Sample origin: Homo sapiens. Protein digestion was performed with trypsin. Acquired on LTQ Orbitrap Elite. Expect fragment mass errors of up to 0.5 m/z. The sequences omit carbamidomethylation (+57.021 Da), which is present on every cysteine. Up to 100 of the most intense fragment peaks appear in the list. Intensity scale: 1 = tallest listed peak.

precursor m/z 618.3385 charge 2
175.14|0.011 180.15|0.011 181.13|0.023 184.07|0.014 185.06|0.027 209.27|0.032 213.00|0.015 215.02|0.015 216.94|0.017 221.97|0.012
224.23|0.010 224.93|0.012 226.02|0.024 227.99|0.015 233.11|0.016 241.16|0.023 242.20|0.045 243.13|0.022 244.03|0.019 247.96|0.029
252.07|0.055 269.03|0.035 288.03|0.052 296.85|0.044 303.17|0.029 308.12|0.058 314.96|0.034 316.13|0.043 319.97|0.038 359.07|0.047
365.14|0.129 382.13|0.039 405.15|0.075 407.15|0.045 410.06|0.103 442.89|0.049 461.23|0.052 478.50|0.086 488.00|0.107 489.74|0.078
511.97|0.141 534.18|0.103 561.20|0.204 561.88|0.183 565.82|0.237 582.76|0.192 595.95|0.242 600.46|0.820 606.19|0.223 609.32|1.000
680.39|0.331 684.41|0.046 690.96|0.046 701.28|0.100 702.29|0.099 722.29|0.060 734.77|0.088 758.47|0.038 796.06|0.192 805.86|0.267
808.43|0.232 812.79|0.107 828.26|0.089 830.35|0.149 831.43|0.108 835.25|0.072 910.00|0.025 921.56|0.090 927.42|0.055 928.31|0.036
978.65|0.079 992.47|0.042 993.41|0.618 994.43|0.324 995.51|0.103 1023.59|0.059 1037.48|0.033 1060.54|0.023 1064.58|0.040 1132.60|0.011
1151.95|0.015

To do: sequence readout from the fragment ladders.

In neutral form, the 2+ precursor at m/z 618.3385 has a mass of 1234.662 Da.

Take water plus a proton (19.018) as the start and read the y series from the C-terminus:
y(n) 181.13: +162.11 = a stretch that the mass alone does not identify
y(n) 252.07: +70.94 = A
y(n) 365.14: +113.07 = L/I
y(n) 478.50: +113.36 = L/I
y(n) 680.39: +201.89 = a gap that could be A + M, or D + S, or T + T
y(n) 808.43: +128.04 = K/Q
y(n) 921.56: +113.13 = L/I
y(n) 992.47: +70.91 = A
Whole peptide (MH+) minus the last y ion: 243.20 = a gap that could be D + K/Q, or E + N, or G + W, or R + S

Series: b; read from: N-terminus; start: a proton (1.007):
b(n) 314.96: +313.95 = a gap that could be K/Q + W
b(n) 758.47: +443.51 = a stretch that the mass alone does not identify

These singly charged ions give only part of the sequence: {243.20}AL(K/Q){201.89}LLA{162.11}. Each L may be isoleucine.

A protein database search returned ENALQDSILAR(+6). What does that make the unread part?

243.20: EN, 243.086 by calculation
201.89: DS, 202.059 by calculation
162.11: R(+6), 162.121 by calculation
Total: 1234.661 Da calculated, 1234.662 Da from the precursor.

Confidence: firm
Marked peaks: 181.13 y1+, 226.02 b2-H2O+, 252.07 y2+, 314.96 b3+, 365.14 y3+, 410.06 b4-H2O+, 478.50 y4+, 488.00 y9-H2O++, 609.32 parent-H2O++, 680.39 y6+, 758.47 b7+, 808.43 y7+, 921.56 y8+, 992.47 y9+, 1037.48 b10-H2O+